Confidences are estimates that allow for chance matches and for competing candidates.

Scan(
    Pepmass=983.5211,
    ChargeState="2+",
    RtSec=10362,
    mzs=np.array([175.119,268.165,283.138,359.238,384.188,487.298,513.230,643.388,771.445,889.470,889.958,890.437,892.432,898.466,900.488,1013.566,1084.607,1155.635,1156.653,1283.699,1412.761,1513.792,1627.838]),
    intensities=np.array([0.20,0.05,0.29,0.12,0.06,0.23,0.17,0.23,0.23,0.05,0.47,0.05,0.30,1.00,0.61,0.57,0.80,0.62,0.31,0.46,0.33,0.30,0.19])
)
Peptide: GLPANTEQAALEQGVQALR [0.99]
Modifications: none | Elemental formula: C83H140N26O29 | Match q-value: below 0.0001 | Taxon: Pseudomonas putida | Measured neutral mass: 1965.028 Da | Residues whose order the peaks leave open: G1-L2, T6-E7, G14-V15, A17-L18
Ion assignments: y_1 at 175.119, b_3 at 268.165, internal PAN at 283.138, y_3 at 359.238, internal PANT at 384.188, y_4 at 487.298, internal PANTE at 513.230, y_6 at 643.388, y_7 at 771.445, y_17-H2O^2 at 889.470, y_17-NH3^2 at 889.958, y_17^2 at 898.466, y_8 at 900.488, y_9 at 1013.566, y_10 at 1084.607, y_11 at 1155.635, y_12 at 1283.699, y_14 at 1513.792, y_15 at 1627.838

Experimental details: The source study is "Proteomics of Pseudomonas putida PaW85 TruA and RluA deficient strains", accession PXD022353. Organism: Pseudomonas putida KT2440. Recorded for this sample: strain: PaW85 (KT2440 isogenic); material: whole cells; genotype: truA deletion; medium: M9 glucose + casamino acids; time: mid-log phase. The enzyme used for digestion was trypsin. Note that the instrument was LTQ Orbitrap XL.